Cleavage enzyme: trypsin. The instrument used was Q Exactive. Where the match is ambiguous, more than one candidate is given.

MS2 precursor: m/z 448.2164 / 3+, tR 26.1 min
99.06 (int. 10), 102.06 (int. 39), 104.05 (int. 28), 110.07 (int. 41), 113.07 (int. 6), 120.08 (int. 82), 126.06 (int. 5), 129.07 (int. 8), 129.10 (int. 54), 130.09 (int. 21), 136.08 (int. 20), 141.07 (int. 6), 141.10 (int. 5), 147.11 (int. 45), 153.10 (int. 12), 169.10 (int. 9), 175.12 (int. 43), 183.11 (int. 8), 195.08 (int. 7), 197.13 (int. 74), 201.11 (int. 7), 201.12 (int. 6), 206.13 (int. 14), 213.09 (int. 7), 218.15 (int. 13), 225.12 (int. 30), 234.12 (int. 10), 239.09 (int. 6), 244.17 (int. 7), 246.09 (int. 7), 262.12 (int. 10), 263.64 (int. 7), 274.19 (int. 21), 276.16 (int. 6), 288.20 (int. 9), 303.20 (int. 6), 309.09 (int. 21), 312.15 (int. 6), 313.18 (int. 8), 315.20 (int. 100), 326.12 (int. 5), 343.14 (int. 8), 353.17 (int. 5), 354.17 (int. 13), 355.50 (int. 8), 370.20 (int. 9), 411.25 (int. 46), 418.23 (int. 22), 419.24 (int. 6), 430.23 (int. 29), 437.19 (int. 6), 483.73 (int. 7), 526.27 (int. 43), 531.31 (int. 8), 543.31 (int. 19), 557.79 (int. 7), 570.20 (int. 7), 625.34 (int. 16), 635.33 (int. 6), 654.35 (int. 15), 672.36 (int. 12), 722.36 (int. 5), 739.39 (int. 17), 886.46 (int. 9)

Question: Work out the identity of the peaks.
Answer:
y1 +R 175.12
y2 +V 274.19
y3 +H 411.25
y3^2+ 206.13
y4 +D 526.27
y4^2+ 263.64
y5 +V 625.34
y5^2+ 313.18
y6 +N 739.39
y6^2+ 370.20
y7 +F 886.46
b3 +NPM 343.14
y6-17 722.36
b2-17 195.08
b3-17 326.12
imm. M 104.05
imm. H 110.07
imm. F 120.08

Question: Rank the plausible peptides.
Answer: NPMNFNVDHVR (confidence 99%)